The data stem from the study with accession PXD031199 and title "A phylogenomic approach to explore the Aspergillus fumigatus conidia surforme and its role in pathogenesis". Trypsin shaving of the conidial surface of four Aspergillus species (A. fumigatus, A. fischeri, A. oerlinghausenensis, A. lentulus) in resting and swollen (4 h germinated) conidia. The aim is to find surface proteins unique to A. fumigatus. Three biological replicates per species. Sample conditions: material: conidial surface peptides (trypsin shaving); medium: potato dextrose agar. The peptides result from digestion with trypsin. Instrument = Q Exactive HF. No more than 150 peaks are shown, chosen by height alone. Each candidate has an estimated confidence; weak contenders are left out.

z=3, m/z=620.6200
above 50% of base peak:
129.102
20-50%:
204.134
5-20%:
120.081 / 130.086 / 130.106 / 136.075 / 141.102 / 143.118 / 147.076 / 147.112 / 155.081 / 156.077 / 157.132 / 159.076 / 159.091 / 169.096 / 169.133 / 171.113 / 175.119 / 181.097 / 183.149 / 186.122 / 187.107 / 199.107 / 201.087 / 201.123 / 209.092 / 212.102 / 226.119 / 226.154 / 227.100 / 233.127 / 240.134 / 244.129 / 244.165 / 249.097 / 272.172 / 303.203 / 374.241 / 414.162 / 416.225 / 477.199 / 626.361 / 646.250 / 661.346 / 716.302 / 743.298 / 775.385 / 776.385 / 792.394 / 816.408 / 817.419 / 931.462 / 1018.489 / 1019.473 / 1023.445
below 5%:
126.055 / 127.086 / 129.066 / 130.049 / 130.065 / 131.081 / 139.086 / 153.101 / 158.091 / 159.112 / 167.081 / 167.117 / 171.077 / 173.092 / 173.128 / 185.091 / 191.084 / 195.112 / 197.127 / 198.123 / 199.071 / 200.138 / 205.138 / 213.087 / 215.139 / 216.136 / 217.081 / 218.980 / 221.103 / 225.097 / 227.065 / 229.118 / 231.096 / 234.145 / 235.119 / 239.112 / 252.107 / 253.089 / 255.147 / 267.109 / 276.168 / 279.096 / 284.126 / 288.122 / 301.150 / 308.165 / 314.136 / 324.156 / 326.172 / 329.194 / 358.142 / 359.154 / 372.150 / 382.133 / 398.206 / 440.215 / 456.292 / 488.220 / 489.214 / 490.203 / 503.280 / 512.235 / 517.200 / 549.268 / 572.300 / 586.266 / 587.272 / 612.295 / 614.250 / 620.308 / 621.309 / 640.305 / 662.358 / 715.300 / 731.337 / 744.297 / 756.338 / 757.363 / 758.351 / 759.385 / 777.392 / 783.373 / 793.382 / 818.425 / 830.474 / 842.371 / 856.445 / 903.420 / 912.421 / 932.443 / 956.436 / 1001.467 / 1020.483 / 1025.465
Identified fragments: 147.112: y1; 204.134: y2; 303.203: y3; 374.241: y4; 503.280: y5; 661.346: y7; 792.394: y8; 1018.489: y10; 197.127: b2; 842.371: b7; 129.102: y1-H2O; 130.086: y1-NH3; 186.122: y2-H2O; 187.107: y2-NH3; 903.420: y9-H2O; 1001.467: y10-NH3; 169.133: a2; 136.075: imm(Y); 205.138: y2+i
Best hit: VPTYDHEPEMSAEAVGK (99%)
Mass error: -1.4 ppm
Bond coverage: 9 of 16
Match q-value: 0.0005
Neutral mass: 1858.838 Da
Order not shown by the fragments: V1-P2, T3-E7, P8-E9, S11-A12